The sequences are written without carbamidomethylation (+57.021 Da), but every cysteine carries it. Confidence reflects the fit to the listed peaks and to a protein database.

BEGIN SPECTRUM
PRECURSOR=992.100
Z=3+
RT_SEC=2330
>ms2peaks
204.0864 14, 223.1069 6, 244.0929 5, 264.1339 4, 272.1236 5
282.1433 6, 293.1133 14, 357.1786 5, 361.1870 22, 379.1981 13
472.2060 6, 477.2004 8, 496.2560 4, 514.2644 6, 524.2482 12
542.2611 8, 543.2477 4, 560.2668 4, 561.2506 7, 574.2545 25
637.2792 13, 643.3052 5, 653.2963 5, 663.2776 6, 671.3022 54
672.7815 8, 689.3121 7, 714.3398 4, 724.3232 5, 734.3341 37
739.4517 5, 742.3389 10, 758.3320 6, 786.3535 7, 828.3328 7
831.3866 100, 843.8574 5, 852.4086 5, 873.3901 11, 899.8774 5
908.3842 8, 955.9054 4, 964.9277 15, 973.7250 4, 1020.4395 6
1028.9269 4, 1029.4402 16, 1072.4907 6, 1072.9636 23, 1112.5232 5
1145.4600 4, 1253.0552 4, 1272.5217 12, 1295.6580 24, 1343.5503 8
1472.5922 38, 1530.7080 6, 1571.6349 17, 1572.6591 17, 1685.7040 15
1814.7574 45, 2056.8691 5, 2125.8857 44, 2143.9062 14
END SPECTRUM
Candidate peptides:
* SYSESHHSQTQAEVNELESPPPSYEAA [0.90]
Modifications: none
Chemical formula: C126H184N34O50
Calculated monoisotopic mass: 2973.2901 Da
Explained intensity: 60%
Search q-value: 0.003
Protein: Uncharacterized protein (SMACR_07856, A0A8S8ZJD5)
Residues: 14-40
Specificity: one end was not made by the enzyme
Residues whose order the peaks leave open: S1-H7, S8-Q11, V14-N15, L17-E18, P22-A27
Matched peaks: 223.1069 = a2, 244.0929 = internal-NE, 264.1339 = internal-SPP-H2O, 272.1236 = y3-H2O, 282.1433 = internal-SPP, 293.1133 = internal-YE, 379.1981 = internal-SPPP, 542.2611 = internal-PPPSY, 637.2792 = y6, 663.2776 = b12-H2O++, 671.3022 = internal-PPPSYE, 734.3341 = y7, 828.3328 = b7, 831.3866 = y8, 955.9054 = b17-NH3++, 1020.4395 = b18-NH3++, 1028.9269 = b18++, 1029.4402 = y10-H2O, 1253.0552 = b23-NH3++, 1272.5217 = b11, 1343.5503 = b12, 1472.5922 = b13, 1685.7040 = b15, 1814.7574 = b16, 2056.8691 = b18, 2125.8857 = b19-H2O, 2143.9062 = b19

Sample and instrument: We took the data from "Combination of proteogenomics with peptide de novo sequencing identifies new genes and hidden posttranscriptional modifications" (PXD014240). Sample: Sordaria macrospora. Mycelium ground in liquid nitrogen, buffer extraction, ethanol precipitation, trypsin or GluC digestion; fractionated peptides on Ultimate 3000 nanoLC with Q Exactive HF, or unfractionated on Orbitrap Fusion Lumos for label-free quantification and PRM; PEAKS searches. Sample conditions: strain: R19027 (wild type); genotype: wild type; genome: PRJNA391581; material: mycelium; time: 7 days; medium: BMM liquid medium; method: trypsin digestion, pH 8. Digestion of the proteins employed trypsin.